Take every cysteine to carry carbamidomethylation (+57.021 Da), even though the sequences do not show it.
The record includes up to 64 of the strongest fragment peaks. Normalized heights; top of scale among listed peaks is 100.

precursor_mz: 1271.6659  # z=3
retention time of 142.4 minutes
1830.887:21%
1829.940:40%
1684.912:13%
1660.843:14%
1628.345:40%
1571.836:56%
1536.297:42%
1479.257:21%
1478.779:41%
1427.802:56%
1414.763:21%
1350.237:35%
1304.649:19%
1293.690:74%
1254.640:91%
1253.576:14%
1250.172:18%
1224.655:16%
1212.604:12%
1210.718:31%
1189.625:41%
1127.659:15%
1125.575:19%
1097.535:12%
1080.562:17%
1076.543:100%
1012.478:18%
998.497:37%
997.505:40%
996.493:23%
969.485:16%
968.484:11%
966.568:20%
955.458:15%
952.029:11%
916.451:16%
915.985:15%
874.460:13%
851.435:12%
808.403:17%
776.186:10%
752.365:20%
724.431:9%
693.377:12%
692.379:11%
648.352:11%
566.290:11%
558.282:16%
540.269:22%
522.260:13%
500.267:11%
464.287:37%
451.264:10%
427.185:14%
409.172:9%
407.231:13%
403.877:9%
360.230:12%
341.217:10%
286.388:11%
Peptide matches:
* ELDSLLADEQLSSCPVLILGNKIDIPGAVGEDYIR (confidence 90%)
Elemental formula: C167H274N42O57S
Mass error: +5.4 ppm
Share of listed intensity explained: 44%
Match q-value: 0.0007
Species: Nematostella vectensis
Order not shown by the fragments: E1-S4, E9-Q10, S13-I18, L19-I23, P26-A28, G30-E31, Y33-R35
Assigned peaks: 1076.543 y10; 1293.690 y24^2; 1571.836 y29^2; 1536.297 y28^2; 1478.779 y27^2; 1189.625 y11; 1628.345 y30^2; 1829.940 y17; 1350.237 y25^2; 540.269 b5-18; 752.365 y6; 1304.649 y12; 1250.172 y23^2; 558.282 b5; 427.185 b4-18; 1684.912 y31^2; 851.435 y7; 566.290 y4; 451.264 y3

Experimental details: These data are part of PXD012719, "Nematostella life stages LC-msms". Source species: Nematostella vectensis. For digestion, trypsin was used. The measurements used Q Exactive as the mass spectrometer and HCD for fragmentation.